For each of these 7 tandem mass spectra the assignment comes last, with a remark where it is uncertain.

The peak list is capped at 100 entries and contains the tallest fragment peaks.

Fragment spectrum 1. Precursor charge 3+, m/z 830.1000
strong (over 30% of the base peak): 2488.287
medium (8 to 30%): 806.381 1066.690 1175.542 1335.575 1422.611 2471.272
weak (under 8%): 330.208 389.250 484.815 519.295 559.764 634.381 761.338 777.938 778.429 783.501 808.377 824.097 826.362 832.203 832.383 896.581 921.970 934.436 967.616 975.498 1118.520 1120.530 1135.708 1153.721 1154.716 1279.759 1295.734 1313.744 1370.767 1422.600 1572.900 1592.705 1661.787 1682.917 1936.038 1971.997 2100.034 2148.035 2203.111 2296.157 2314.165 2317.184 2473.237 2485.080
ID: KLVK[+72.0211]EIIAVSC[+57.0215]GPSQC[+57.0215]QETIR
Confidence: 0.85
Alternative assignments: K[+72.0211]LVKEIIAVSC[+57.0215]GPSQC[+57.0215]QETIR, 0.05
These differ only in where the modification sits.
Modified residues: lactylation on K4, carbamidomethylation on C11 and carbamidomethylation on C16; Chemical formula: C105H182N30O35S2; Mass error: -1.8 ppm; Backbone bonds with an ion: 13 of 20
Ions assigned (first sequence):
mz,ion
389.250,y3
559.764,y9²⁺
761.338,y13²⁺
777.938,b14²⁺
783.501,b6
806.381,y6
824.097,precursor-H2O³⁺
896.581,b7
921.970,b16²⁺
934.436,y7
967.616,b8
1066.690,b9
1118.520,y9
1135.708,b10-H2O
1153.721,b10
1154.716,b10+i
1175.542,y10
1295.734,b11-H2O
1313.744,b11
1335.575,y11
1370.767,b12
1422.611,y12
1592.705,y14
1682.917,b15
2100.034,b18
2148.035,y18
2296.157,b20-H2O
2314.165,b20
2488.287,precursor

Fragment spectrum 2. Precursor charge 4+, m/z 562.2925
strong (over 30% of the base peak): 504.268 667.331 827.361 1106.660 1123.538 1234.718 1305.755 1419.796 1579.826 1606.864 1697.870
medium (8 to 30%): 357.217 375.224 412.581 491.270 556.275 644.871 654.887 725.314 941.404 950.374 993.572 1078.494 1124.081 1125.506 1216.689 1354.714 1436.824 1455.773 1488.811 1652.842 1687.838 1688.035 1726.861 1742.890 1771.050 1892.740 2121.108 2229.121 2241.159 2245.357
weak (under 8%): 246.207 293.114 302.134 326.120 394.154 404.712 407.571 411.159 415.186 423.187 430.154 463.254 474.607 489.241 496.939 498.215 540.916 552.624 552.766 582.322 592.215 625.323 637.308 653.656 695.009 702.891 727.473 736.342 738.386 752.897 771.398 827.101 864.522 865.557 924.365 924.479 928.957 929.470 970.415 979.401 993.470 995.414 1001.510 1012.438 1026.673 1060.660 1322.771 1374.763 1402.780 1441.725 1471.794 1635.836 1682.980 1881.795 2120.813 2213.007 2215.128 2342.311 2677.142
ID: KLTGIK[+86.0368]HELQANC[+57.0215]YEEVK
Confidence: 0.85
Modified residues: hydroxyisobutyrylation on K6 and carbamidomethylation on C13; Chemical formula: C98H160N26O32S; Mass error: -0.2 ppm; Backbone bonds with an ion: 10 of 17
Ions assigned:
mz,ion
293.114,internal YE
357.217,y3-H2O
375.224,y3
498.215,y8-NH3²⁺
504.268,y4
644.871,b11-NH3²⁺
667.331,y5
727.473,b6
827.361,y6
864.522,b7
941.404,y7
993.572,b8
995.414,y8-NH3
1012.438,y8
1106.660,b9
1234.718,b10
1305.755,b11
1402.780,b12-NH3
1419.796,b12
1579.826,b13
1742.890,b14

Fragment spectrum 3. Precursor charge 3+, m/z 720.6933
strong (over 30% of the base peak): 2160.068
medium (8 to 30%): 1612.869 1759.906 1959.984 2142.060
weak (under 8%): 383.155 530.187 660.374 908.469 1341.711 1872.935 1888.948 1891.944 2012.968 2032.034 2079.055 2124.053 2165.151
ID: EAAEM[+15.9949]GK[+114.0429]GSFKYAWVLDK
Confidence: 0.20
Alternative assignments: EAAEM[+15.9949]GKGSFK[+114.0429]YAWVLDK, 0.20
These differ only in where the modification sits.
Ions assigned (first sequence):
mz,ion
660.374,y5
1612.869,y13
1759.906,y14
1888.948,y15
1959.984,y16
2160.068,precursor

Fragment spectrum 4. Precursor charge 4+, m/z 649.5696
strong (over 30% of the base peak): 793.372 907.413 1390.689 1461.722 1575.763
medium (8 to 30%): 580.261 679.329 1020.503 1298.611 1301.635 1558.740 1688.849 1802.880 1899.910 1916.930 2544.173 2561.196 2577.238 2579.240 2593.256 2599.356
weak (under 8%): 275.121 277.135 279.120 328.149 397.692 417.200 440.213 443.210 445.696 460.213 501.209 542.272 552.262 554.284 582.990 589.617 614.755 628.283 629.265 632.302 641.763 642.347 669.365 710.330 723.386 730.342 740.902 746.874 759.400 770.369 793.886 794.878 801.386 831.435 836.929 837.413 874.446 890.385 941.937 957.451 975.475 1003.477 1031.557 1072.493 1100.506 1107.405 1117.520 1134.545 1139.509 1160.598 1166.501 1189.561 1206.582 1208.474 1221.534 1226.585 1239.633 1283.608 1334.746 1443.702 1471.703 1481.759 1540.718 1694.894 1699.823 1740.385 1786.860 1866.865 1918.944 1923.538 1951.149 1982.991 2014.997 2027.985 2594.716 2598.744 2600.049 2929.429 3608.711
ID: HHAAYVNNLNATEEK[+72.0211]YHEALAK
Confidence: 0.90
Modified residues: lactylation on K15; Chemical formula: C114H171N33O37; Mass error: -0.8 ppm; Backbone bonds with an ion: 13 of 21
Ions assigned:
mz,ion
275.121,b2
328.149,b3-H2O
417.200,b4
445.696,b8-NH3²⁺
501.209,internal YHEA
580.261,b5
679.329,b6
793.372,b7
831.435,y7
890.385,b8-NH3
907.413,b8
1003.477,b9-NH3
1020.503,b9
1031.557,y8
1117.520,b10-NH3
1134.545,b10
1160.598,y9
1189.561,b20²⁺
1390.689,y11
1443.702,y12-H2O
1461.722,y12
1558.740,y13-NH3
1575.763,y13
1688.849,y14
1802.880,y15
1899.910,y16-NH3
1916.930,y16

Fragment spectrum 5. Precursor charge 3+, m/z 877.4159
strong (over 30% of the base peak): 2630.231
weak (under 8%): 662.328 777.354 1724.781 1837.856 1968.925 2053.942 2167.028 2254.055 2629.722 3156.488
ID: GTFASLSELHC[+57.0215]DK[+58.0055]LHVDPENFR
Confidence: 0.35
Ions assigned:
mz,ion
662.328,y5
777.354,y6
1724.781,y13
1837.856,y14
1968.925,b17
2053.942,y16
2167.028,y17
2254.055,y18
2630.231,precursor

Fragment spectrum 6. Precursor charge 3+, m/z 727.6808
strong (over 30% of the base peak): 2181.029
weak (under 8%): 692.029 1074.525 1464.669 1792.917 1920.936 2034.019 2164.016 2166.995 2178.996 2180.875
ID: MEEFK[+86.0368]DQLPADEC[+57.0215]NKLK
Confidence: 0.35
Ions assigned:
mz,ion
1074.525,y9
1920.936,y15
2181.029,precursor

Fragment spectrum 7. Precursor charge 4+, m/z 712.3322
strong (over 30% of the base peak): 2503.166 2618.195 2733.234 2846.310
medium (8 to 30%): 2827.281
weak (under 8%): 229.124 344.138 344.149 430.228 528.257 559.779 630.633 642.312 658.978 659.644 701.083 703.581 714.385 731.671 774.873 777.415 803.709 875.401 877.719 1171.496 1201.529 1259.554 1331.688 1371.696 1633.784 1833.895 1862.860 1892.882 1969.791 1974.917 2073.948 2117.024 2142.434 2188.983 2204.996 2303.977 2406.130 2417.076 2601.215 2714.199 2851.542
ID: unknown

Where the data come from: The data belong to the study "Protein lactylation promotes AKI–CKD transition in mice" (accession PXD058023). The analysed material came from Mus musculus. Kidney tissue ground in liquid nitrogen and lysed in 8 M urea with deacetylase inhibitors (NAM, TSA). Proteins reduced with DTT, alkylated with iodoacetamide and digested with trypsin. Lactyl-lysine peptides enriched, analysed by LC-MS/MS on a timsTOF Pro. Enzymatic digestion was performed using trypsin. Mass spectrometer used: timsTOF Pro. Fragment peaks have been charge-reduced to 1+ wherever their charge could be determined.